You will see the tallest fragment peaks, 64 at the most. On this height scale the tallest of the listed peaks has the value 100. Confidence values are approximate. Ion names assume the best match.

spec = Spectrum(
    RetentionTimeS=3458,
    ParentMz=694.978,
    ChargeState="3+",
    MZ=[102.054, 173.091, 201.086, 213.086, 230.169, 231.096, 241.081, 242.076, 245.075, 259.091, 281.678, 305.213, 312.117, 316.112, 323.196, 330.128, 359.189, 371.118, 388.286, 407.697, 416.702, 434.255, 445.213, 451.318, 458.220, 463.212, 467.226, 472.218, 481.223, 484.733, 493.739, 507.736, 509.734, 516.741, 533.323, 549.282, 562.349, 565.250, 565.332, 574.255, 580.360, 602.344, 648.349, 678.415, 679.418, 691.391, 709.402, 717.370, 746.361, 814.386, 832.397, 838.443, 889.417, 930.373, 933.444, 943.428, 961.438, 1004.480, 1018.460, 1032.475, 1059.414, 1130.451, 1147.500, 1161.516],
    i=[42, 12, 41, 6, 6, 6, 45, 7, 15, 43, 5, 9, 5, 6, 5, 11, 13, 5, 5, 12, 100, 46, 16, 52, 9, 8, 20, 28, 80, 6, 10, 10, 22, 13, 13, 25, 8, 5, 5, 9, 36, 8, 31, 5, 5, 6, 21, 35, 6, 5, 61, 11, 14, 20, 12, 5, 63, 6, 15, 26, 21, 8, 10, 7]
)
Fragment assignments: y1 (451.318) | b1 (434.255) | immonium E (102.054) | y2 (580.360) | b3 (648.349) | b2 (549.282) | y3 (709.402) | b7-98 (1018.460) | b6-98 (889.417) | y4 (838.443) | b8-98 (1147.500) | tag ion (305.213) | y2-18 (562.349) | y3-18 (691.391) | y2-18^2 (281.678)
Top candidate: (tmtpro)-EDVGS(ph)DEEEEEK(tmtpro) (98%)
PTMs: a TMTpro tag on the N-terminus, phosphorylation on S5 and a TMTpro tag on K12
Backbone bonds with an ion: 7 of 11
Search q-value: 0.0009
Peptide ends: one end was not made by the enzyme
Order taken from the database: G4-E8

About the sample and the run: Conditions of this sample: fraction: 1. Enzyme: trypsin. Spectra were acquired by HCD fragmentation.